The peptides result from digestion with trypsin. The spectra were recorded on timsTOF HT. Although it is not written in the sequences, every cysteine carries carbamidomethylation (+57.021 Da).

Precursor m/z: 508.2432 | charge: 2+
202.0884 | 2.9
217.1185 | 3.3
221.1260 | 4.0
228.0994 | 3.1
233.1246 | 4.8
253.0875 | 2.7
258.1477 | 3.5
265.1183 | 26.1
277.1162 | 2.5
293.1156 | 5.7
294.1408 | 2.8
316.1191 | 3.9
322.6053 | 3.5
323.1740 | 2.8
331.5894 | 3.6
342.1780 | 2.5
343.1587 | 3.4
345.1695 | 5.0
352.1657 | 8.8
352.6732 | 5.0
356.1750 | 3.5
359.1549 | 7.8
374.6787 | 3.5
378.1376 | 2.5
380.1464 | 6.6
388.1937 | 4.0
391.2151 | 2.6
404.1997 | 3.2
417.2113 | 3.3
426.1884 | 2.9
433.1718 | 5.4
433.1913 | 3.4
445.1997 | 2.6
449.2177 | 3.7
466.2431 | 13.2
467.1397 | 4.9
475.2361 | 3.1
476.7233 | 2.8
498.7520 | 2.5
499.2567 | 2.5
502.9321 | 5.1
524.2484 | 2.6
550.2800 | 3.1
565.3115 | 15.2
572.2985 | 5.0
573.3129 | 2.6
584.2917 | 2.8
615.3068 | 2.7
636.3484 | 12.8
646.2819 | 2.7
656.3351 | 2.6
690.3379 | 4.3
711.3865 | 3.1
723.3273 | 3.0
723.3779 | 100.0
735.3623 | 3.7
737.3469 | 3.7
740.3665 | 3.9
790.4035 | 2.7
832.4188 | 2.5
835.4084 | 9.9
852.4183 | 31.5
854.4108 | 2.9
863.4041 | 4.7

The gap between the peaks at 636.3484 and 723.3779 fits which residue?
They sit 87.0295 apart, and that matches serine (S) (residue mass 87.0320).

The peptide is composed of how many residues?
8 residues.

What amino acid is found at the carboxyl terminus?
The residue is arginine (R).

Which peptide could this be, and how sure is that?
* YESAVQYR	very strong

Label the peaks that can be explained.
- SAV internal, 258.1477
- a2, 265.1183
- b2, 293.1156
- b3, 380.1464
- b4-H2O, 433.1718
- y3-NH3, 449.2177
- y3, 466.2431
- y4, 565.3115
- y5, 636.3484
- y6, 723.3779
- y7, 852.4183